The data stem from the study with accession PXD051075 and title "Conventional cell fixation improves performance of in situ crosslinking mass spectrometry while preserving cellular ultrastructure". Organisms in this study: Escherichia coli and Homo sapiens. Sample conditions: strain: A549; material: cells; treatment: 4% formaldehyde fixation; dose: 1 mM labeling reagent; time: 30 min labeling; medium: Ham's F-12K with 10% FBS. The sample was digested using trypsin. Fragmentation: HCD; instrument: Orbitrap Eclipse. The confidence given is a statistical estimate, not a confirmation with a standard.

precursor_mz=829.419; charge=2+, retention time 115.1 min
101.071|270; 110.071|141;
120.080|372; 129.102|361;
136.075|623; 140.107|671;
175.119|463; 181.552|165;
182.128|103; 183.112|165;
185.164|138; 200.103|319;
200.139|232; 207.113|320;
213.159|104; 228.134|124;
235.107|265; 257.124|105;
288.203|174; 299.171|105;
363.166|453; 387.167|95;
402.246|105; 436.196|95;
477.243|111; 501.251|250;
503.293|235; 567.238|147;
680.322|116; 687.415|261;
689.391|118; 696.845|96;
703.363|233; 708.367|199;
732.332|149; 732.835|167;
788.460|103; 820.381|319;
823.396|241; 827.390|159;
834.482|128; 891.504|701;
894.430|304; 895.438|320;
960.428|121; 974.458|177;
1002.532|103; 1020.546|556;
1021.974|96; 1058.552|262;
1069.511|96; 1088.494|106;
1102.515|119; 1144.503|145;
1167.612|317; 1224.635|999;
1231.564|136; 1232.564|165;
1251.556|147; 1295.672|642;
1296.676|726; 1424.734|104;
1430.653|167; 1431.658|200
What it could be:
1. YAQAGFEGFK[Propionyl]TLNR - 0.90
Modified residues: propionylation on K10
Formula: C76H112N20O22
Calculated mass: 1656.8260 Da
Explained intensity: 54%
Backbone bonds with an ion: 11 of 13
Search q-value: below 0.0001
Source protein: U5 small nuclear ribonucleoprotein 200 kDa helicase (SNRNP200, O75643)
Location: 470-483
Organism: Homo sapiens
Order taken from the database: Y1-A2, L12-N13
Assigned peaks:
immonium Q	101.071
immonium F	120.080
immonium Y	136.075
y1	175.119
AQ internal	200.103
LN-CO internal	200.139
a2	207.113
LN internal	228.134
b2	235.107
QAG internal	257.124
b3	363.166
y3	402.246
y4	503.293
y5	687.415
y12-H2O++	703.363
y6	834.482
y7	891.504
y8-H2O	1002.532
y8	1020.546
y9	1167.612
y10	1224.635
y11	1295.672
y11 M+1	1296.676